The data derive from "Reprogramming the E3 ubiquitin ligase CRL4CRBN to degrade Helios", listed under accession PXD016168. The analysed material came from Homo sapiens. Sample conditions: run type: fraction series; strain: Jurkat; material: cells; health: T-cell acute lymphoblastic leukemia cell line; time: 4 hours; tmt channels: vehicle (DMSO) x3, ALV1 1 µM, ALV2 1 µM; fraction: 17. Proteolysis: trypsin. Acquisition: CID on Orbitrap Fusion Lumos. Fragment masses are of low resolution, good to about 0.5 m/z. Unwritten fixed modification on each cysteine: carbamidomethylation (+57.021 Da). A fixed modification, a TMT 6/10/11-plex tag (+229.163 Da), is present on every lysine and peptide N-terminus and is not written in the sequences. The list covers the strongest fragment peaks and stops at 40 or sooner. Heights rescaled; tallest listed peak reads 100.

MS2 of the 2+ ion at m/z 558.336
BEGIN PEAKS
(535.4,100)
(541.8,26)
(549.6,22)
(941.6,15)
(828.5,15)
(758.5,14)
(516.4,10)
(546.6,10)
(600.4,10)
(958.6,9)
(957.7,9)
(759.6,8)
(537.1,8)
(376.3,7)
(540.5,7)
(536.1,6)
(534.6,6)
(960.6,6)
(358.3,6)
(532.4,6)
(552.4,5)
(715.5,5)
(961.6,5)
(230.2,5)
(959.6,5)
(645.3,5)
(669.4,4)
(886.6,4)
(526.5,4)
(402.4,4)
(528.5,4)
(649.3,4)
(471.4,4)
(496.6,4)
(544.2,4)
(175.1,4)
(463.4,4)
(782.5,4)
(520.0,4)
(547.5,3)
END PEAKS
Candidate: QLVEEIR, probability 0.30 / GALEEVIR, probability 0.30 / QEIDILR, probability 0.15
The evidence is split between these peptides.
Marked peaks (best match): y1 = 175.1, b1 = 358.3, b2 = 471.4, parent-18^2 = 549.6, b3-18 = 552.4, y5 = 645.3, y6 = 758.5, y6+i = 759.6, b5 = 828.5, b6 = 941.6